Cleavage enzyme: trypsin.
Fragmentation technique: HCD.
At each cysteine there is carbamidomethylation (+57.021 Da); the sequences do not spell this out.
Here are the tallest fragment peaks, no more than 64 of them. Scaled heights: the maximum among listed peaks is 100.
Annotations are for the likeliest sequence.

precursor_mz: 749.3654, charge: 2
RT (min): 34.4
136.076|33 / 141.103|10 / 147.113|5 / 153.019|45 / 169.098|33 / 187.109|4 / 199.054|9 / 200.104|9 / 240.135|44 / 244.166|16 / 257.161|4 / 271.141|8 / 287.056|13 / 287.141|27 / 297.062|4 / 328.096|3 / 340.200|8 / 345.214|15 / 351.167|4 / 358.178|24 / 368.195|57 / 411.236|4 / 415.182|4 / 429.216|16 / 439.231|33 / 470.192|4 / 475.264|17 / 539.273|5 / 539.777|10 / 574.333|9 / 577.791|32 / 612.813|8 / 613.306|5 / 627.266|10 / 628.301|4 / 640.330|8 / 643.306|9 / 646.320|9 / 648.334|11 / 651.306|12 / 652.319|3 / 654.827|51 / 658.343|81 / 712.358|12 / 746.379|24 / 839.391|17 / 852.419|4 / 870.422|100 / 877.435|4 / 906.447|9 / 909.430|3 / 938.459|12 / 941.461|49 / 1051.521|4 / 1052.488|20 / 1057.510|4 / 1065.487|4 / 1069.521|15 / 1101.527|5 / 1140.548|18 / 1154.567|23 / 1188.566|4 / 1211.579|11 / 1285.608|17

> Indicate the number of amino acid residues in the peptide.
14 residues long.

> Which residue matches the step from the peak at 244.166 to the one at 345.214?
The step is 101.048; threonine (T) has residue mass 101.048 and matches it.

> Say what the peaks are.
147.11 y_1
244.17 y_2
345.21 y_3
658.34 y_6
870.42 y_8
941.46 y_9
1069.52 y_10
1140.55 y_11
654.83 y_13^2
287.14 b_2
358.18 b_3
429.22 b_4
640.33 y_6-H2O
852.42 y_8-H2O
1052.49 y_10-NH3
646.32 y_13-NH3^2
141.10 internal PA-CO
169.10 internal PA
200.10 internal AQ
240.14 internal PAA
271.14 internal AAQ
368.20 internal PAAQ
415.18 internal PSET
439.23 internal PAAQA
627.27 internal PDPSET

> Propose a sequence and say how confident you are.
[Acetyl]-FPAAQAPDPSETPK - very high

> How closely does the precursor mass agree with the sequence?
m/z calculated: 749.3646. Resulting error: +1.0 ppm.

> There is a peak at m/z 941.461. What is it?
m/z 941.461 is due to y_9, that is, the last 9 residues (APDPSETPK), charge 1+.